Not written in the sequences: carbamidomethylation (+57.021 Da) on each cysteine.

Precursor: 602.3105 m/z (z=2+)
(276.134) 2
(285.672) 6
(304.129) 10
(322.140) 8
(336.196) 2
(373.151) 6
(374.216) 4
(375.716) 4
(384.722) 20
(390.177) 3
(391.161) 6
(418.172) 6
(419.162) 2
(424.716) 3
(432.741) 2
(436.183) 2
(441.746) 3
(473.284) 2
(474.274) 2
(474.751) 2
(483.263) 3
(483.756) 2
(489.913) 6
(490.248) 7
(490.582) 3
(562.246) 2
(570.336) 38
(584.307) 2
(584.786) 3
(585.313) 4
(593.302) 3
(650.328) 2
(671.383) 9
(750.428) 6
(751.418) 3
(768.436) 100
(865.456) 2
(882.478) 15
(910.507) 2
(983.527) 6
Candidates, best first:
1. GYTNPTPVQAR (prob. 99%)
PTMs: none
Calculated mass: 1202.6044 Da
Error: +1.7 ppm
Matched intensity: 81%
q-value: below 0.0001
Taxon: Myxococcus xanthus
Order not shown by the fragments: G1-Y2, Q9-R11
Ions assigned: {"285.672": "y5²⁺", "304.129": "b3-H2O", "322.140": "b3", "336.196": "y6²⁺", "374.216": "y3", "375.716": "y7-H2O²⁺", "384.722": "y7²⁺", "418.172": "b4-H2O", "432.741": "y8-H2O²⁺", "436.183": "b4", "441.746": "y8²⁺", "473.284": "y4", "483.263": "y9-H2O²⁺", "483.756": "y9-NH3²⁺", "570.336": "y5", "593.302": "precursor-H2O²⁺", "671.383": "y6", "750.428": "y7-H2O", "768.436": "y7", "865.456": "y8-NH3", "882.478": "y8", "983.527": "y9"}

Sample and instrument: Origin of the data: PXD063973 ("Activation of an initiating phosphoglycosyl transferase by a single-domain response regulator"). The biological material was derived from Myxococcus xanthus DK 1622. The protease here was trypsin. Measured on Orbitrap Exploris 480 (HCD).